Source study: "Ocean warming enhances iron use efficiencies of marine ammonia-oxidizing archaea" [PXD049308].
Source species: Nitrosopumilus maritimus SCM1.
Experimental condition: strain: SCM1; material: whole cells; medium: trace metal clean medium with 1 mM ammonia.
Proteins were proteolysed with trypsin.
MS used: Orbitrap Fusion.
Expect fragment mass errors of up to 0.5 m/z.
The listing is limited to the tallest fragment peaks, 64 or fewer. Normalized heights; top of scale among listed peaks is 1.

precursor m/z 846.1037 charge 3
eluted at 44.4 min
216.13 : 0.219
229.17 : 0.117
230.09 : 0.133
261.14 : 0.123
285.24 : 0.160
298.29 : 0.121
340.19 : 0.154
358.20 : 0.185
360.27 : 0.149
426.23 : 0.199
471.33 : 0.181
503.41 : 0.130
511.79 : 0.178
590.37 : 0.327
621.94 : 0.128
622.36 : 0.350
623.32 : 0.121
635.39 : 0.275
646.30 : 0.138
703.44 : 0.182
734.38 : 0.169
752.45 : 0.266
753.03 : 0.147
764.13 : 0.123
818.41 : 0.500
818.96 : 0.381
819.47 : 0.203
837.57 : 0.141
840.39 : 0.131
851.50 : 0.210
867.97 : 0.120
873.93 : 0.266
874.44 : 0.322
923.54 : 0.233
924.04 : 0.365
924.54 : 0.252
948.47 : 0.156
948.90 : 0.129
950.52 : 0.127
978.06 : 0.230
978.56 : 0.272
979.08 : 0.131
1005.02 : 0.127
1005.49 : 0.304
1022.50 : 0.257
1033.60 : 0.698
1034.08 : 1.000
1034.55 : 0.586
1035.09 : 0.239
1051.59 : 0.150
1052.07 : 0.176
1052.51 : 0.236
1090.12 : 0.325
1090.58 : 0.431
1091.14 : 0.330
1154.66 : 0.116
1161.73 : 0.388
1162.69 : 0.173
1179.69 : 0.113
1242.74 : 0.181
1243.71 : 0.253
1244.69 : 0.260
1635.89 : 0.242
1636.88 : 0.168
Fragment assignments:
- y4, 503.41
- y5, 590.37
- y6, 703.44
- y10, 1161.73
- y13^2, 752.45
- y15^2, 874.44
- y16^2, 923.54
- y17^2, 1005.49
- y19^2, 1090.12
- b3, 230.09
- b4, 358.20
- b5, 471.33
- y2-H2O, 285.24
- y11-NH3, 1243.71
- y11-H2O^2, 621.94
- b4-H2O, 340.19
- b20-H2O^2, 1052.07
- b10 or y18^2, 1033.60
- precursor-H2O^3, 840.39
- y10 13C, 1162.69
Peptide call: AASQLGYVNENEVTDEILSSIKR, 99%
PTMs: none
Theoretical neutral mass: 2535.2817 Da
Intensity explained: 32%
Protein match: Delta-aminolevulinic acid dehydratase (Nmar_0509, A9A1Z2)
Location: 283-305
Organism: Nitrosopumilus maritimus